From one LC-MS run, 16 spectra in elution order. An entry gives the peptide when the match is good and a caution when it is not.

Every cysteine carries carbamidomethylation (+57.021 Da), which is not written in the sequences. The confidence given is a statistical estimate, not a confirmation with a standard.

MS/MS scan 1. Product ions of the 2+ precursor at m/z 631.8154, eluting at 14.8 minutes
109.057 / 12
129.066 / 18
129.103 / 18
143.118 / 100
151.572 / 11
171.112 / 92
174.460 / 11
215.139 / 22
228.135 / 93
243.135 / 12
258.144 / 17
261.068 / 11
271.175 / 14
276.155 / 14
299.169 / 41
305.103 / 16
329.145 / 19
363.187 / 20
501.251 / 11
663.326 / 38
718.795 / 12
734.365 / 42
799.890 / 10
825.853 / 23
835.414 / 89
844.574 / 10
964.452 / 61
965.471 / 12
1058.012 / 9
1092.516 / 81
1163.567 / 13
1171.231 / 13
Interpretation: no confident match
Precursor neutral mass: 1261.616 Da

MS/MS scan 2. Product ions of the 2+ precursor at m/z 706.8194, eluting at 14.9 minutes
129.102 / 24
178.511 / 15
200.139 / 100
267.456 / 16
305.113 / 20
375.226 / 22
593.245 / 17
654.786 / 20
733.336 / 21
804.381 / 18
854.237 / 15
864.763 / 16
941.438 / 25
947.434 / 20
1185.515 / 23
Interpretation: NIDEHANEDVEK
Confidence: good, 90%
Formula: C57H89N17O25 | Mass error: +1.9 ppm | Bonds covered: 5 of 11 | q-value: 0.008 | Organism: Psylliodes chrysocephalus | Precursor neutral mass: 1411.624 Da
What each peak is: y1-H2O (129.102); a2 (200.139); y3 (375.226); y10++ (593.245); y6 (733.336); y7 (804.381); y8 (941.438); y10 (1185.515)

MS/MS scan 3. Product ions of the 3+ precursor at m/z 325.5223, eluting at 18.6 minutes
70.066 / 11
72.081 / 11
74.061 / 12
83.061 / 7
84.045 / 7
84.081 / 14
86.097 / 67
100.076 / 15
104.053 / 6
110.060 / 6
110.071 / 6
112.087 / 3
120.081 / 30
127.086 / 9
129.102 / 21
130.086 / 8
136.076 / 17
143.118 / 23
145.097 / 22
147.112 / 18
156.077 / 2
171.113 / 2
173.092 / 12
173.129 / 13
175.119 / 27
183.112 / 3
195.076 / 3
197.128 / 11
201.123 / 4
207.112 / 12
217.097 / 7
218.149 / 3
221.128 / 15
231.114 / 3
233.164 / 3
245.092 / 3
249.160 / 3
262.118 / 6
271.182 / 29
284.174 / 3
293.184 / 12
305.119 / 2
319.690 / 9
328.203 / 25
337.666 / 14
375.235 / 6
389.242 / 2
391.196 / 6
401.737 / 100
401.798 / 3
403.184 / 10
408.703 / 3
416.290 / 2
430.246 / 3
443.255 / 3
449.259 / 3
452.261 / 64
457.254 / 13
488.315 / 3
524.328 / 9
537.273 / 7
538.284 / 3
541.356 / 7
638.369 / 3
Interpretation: unidentified
Precursor neutral mass: 973.545 Da

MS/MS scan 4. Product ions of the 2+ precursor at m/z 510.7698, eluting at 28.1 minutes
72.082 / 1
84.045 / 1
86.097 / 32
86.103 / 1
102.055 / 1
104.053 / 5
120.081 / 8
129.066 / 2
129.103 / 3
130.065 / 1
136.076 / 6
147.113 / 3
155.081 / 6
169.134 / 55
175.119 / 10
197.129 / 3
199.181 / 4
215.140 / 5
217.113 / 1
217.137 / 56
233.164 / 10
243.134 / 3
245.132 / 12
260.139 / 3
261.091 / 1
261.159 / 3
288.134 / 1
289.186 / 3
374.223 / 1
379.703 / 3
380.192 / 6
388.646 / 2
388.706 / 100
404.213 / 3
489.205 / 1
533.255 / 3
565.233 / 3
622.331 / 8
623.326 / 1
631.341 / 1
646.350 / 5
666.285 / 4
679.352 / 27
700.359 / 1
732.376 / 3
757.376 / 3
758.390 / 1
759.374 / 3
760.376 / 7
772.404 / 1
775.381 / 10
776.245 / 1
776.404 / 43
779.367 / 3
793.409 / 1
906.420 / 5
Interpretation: LMPGGNYIR
Confidence: fair, 70%
Precursor neutral mass: 1019.525 Da
What each peak is: imm L/I (86.097); imm M (104.053); imm Y (136.076); internal PG (155.081); y1 (175.119); a2 (217.137); b2 (245.132); y7-NH3++ (380.192); y7++ (388.706); internal PGGNY (489.205); y5 (622.331); y6 (679.352); y7-NH3 (759.374); y7 (776.404)

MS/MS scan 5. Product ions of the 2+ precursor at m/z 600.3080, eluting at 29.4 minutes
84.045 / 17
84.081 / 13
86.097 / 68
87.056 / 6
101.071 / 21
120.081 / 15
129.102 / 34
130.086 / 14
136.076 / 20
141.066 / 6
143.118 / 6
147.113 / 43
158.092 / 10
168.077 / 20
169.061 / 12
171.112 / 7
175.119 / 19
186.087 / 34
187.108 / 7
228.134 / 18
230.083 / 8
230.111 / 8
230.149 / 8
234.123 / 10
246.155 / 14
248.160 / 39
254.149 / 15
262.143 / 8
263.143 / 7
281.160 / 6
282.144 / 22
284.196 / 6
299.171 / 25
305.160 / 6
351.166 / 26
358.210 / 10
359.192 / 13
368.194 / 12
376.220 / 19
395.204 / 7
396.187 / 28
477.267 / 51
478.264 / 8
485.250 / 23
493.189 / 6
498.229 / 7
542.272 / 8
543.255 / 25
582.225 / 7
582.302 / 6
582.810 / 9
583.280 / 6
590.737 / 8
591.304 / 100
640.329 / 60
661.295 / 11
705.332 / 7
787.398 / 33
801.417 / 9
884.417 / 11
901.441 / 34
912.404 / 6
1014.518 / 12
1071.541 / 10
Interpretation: no peptide assigned
Precursor neutral mass: 1198.601 Da

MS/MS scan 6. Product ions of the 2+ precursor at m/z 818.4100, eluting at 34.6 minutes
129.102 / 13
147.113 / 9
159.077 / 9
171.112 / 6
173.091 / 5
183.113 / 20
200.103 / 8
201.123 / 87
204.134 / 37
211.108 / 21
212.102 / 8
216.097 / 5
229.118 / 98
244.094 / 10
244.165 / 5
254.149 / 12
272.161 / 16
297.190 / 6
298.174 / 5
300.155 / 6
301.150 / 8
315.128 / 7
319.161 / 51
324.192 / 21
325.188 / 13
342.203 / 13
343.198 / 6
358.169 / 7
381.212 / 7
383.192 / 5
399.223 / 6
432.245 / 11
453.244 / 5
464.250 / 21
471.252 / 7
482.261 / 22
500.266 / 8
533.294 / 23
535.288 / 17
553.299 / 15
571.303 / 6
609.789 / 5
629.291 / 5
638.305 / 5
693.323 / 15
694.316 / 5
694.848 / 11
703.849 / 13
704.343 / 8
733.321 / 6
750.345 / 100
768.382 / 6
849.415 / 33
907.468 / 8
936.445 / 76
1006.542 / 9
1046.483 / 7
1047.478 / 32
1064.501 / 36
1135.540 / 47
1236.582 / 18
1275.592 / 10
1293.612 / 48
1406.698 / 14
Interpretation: unassigned
Precursor neutral mass: 1634.805 Da

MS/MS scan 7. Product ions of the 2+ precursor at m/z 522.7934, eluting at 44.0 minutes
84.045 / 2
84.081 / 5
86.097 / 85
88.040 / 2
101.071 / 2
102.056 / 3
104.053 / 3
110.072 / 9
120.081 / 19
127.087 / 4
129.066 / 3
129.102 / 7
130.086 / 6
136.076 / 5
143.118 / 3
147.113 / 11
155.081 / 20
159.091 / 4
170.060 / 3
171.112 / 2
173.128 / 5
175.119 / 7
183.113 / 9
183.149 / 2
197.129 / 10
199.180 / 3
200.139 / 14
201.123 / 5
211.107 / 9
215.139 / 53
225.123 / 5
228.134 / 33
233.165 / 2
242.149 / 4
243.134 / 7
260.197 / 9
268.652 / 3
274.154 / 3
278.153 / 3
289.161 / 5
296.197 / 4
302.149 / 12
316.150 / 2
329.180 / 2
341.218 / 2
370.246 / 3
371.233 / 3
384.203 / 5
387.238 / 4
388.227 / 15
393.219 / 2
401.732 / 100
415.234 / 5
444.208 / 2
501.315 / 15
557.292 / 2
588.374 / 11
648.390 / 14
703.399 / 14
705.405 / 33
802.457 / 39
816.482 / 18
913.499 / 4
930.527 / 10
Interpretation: EIPGFIVNR
Confidence: good, 95%
Formula: C48H77N13O13 | Mass error: -4.0 ppm | Bonds covered: 6 of 8 | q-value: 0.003 | Organism: Psylliodes chrysocephalus | Precursor neutral mass: 1043.572 Da
What each peak is: imm E-H2O (84.045); imm L/I (86.097); a1 (102.056); imm F (120.081); internal PG-CO (127.087); internal PG (155.081); y1 (175.119); a2 (215.139); b2-H2O (225.123); b2 (243.134); y2 (289.161); internal PGF (302.149); y3 (388.227); y7-NH3++ (393.219); y7++ (401.732); internal IPGF (415.234); y4 (501.315); y6 (705.405); y7 (802.457)
Probably mixed in: INLDSIQLK (2+, m/z 522.31): y1 (147.113); b2 (228.134); y2 (260.197); b3 (341.218); y5 (588.374); y6 (703.399); y7 (816.482); y8 (930.527)

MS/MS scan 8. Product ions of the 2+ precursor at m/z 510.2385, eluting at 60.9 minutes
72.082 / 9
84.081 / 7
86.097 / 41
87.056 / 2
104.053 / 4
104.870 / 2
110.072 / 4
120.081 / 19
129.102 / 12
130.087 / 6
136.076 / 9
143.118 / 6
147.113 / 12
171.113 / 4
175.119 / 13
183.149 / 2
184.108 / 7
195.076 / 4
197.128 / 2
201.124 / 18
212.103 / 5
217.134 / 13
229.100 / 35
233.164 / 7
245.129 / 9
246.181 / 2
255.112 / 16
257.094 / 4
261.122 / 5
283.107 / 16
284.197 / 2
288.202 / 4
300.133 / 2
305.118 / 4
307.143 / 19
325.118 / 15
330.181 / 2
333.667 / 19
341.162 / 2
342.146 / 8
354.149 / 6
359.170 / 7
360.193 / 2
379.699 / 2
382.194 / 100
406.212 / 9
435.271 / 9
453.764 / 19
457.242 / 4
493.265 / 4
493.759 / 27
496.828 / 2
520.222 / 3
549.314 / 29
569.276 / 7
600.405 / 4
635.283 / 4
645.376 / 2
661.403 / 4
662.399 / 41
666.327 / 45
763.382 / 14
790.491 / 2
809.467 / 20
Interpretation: none found
Precursor neutral mass: 1018.462 Da
Several fragments fit a peptide of similar m/z: NPFLNFLR (2+, m/z 510.78): y1 (175.119); b2 (212.103); y2 (288.202); b3 (359.170); y3 (435.271); y4 (549.314); y5 (662.399); y6 (809.467)

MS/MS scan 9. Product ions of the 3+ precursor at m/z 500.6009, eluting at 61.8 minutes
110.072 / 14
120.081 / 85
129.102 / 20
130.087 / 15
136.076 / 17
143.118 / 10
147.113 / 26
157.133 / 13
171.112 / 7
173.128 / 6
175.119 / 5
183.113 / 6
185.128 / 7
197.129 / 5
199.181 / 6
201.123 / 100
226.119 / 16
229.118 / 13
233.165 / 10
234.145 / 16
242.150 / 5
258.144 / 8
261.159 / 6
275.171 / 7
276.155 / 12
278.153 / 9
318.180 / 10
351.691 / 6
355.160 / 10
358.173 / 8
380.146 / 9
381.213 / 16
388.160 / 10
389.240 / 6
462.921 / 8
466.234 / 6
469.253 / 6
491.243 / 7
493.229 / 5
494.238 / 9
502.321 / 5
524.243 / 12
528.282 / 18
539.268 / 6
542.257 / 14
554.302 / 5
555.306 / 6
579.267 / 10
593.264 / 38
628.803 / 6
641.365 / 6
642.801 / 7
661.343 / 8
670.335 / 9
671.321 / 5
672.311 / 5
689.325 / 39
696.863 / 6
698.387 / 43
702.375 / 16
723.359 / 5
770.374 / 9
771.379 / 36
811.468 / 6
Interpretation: KNDPSFIGIFFSK
Confidence: firm, 99%
Formula: C72H106N16O19 | Mass error: -0.8 ppm | Bonds covered: 9 of 12 | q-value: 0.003 | Organism: Psylliodes chrysocephalus | Precursor neutral mass: 1498.781 Da
What each peak is: imm F (120.081); y1-H2O (129.102); y1-NH3 (130.087); y1 (147.113); b2-NH3 (226.119); y2 (234.145); internal FIG (318.180); b3 (358.173); y3 (381.213); b5-H2O (524.243); y4 (528.282); b5 (542.257); y5 (641.365); b6-H2O (671.321); b6 (689.325); y6 (698.387); y7 (811.468)

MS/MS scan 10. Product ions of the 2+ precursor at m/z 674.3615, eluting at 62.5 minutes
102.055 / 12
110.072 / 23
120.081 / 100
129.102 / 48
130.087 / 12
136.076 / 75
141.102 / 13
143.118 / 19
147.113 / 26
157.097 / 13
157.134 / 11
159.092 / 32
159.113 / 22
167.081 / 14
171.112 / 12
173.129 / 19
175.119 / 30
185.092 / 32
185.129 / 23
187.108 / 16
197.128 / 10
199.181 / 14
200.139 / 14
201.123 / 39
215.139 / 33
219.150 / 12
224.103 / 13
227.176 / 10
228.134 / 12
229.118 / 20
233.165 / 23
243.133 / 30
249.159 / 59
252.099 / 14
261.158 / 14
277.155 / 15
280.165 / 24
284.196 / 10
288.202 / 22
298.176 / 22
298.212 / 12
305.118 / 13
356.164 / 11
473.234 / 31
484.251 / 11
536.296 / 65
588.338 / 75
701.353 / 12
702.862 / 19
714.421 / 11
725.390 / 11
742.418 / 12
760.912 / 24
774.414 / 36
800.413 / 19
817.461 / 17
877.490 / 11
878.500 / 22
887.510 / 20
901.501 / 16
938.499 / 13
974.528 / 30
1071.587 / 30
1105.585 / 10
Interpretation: SVFTIVLDPDNK
Confidence: fair, 80%
Precursor neutral mass: 1346.708 Da
What each peak is: imm F (120.081); y1-H2O (129.102); y1-NH3 (130.087); y1 (147.113); a2 (159.113); b2 (187.108); y2 (261.158); y4 (473.234); y6 (701.353); y7 (800.413)

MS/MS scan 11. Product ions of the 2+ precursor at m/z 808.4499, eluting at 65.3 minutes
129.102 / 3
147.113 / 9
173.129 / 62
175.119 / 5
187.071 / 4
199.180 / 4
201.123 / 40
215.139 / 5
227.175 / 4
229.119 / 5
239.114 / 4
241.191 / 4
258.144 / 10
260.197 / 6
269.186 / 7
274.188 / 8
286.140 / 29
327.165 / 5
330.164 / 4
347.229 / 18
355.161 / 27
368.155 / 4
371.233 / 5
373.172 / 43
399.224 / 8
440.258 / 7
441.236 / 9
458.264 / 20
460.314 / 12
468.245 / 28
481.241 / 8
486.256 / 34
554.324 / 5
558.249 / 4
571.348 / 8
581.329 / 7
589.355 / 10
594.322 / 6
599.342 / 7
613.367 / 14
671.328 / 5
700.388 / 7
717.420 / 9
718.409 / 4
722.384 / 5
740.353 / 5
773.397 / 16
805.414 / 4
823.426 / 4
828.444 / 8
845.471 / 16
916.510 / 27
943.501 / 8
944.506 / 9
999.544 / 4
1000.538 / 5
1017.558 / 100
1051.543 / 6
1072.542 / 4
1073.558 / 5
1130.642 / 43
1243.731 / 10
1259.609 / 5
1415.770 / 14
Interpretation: KEDLIEQILKACR
Confidence: tentative, 50%
Precursor neutral mass: 1614.885 Da
What each peak is: y1 (175.119); internal LI-CO (199.180); internal DL-CO (201.123); internal LI (227.175); internal DL (229.119); b2 (258.144); b3-H2O (355.161); b3 (373.172); a4 (458.264); b4-H2O (468.245); b4 (486.256); a5 (571.348); b5-H2O (581.329); b5 (599.342); y10-H2O++ (613.367); y8-H2O (999.544); y8-NH3 (1000.538); y8 (1017.558); y9 (1130.642); y10 (1243.731)

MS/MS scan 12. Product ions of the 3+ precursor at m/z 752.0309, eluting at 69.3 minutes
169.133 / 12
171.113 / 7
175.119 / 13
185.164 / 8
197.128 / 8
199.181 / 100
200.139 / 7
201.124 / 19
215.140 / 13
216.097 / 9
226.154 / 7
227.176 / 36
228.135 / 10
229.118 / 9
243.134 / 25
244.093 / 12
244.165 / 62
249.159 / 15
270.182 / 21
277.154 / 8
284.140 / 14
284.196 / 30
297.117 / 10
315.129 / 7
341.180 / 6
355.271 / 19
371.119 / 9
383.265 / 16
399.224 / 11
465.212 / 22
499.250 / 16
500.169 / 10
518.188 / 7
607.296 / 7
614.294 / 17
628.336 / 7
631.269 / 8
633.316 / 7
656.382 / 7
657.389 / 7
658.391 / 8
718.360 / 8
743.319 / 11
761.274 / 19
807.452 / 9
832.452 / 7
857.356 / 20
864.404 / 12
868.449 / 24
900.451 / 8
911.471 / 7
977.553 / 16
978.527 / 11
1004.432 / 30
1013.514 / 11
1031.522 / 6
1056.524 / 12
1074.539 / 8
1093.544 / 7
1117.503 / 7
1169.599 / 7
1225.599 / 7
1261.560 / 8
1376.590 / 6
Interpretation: not identified
Precursor neutral mass: 2253.071 Da

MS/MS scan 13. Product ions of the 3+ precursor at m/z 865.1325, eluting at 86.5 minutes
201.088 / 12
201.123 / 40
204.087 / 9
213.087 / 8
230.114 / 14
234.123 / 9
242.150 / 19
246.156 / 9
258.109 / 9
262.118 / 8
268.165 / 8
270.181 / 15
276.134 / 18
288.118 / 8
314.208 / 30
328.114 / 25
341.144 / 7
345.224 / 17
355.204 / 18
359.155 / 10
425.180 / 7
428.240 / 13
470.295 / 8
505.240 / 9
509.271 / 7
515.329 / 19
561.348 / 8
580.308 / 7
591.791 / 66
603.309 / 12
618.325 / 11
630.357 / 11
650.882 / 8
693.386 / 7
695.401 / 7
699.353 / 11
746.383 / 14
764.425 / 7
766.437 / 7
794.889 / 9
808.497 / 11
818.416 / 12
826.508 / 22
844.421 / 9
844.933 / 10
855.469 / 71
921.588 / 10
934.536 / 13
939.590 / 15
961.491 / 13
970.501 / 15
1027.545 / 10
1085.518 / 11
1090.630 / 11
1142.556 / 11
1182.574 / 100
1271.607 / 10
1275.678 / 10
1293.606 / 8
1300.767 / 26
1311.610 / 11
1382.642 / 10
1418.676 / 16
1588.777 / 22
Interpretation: unidentified
Precursor neutral mass: 2592.376 Da

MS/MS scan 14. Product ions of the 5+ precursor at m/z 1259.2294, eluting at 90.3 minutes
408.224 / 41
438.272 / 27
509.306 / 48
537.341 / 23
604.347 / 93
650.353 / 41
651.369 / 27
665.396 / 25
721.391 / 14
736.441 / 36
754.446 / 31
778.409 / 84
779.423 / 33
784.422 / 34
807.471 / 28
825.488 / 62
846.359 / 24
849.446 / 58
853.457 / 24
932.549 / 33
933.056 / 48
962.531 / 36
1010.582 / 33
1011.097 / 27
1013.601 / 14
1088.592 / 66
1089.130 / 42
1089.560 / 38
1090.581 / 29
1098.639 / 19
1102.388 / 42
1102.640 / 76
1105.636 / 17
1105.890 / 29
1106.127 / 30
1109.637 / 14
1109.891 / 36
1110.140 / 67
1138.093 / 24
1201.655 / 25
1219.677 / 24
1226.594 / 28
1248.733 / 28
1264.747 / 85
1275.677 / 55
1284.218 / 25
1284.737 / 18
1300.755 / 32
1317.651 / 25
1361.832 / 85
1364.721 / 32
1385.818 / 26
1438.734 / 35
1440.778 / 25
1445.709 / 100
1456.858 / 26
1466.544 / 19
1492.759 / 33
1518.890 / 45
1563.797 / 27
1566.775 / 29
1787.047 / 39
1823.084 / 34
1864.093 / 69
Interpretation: not identified
Precursor neutral mass: 6291.111 Da

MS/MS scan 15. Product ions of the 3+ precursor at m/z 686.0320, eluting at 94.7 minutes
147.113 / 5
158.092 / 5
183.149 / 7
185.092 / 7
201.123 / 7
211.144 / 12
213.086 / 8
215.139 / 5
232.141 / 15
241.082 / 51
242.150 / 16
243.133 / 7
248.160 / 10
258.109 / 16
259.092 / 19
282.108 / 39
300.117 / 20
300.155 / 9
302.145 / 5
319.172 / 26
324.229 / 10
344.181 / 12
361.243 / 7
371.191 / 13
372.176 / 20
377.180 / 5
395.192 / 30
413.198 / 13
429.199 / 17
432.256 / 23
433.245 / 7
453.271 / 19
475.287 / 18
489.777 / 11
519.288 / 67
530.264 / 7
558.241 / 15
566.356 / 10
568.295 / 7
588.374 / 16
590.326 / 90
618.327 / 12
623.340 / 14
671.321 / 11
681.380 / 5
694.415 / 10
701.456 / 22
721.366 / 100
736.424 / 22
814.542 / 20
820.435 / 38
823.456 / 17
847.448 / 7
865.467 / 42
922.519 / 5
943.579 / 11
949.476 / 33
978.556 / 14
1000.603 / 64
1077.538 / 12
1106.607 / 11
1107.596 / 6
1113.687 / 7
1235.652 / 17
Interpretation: no peptide assigned
Precursor neutral mass: 2055.074 Da

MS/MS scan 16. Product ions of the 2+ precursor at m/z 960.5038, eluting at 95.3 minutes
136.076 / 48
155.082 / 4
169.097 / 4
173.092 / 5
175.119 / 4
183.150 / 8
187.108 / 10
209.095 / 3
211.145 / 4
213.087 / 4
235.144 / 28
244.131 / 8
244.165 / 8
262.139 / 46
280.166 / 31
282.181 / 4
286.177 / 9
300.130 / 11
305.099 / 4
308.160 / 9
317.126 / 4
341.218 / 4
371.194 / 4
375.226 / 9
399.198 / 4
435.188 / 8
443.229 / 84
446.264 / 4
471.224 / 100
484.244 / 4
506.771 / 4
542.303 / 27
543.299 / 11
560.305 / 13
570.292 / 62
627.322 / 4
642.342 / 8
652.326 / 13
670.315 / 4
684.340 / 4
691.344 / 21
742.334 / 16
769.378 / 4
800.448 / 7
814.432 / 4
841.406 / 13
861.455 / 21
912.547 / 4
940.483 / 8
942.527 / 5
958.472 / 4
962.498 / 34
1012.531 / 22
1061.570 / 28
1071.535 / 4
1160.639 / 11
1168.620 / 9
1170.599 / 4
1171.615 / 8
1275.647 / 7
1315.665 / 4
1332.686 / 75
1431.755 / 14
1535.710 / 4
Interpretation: no confident match
Precursor neutral mass: 1918.993 Da

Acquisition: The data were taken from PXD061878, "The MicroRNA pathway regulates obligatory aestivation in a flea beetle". The sample analysed here came from Psylliodes chrysocephalus. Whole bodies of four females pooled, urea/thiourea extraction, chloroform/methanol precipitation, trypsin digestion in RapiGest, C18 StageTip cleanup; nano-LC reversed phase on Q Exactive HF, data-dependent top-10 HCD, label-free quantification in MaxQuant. Sample conditions: material: whole body, adult females (pool of 4). Cleavage enzyme: trypsin. The spectra were recorded with HCD fragmentation.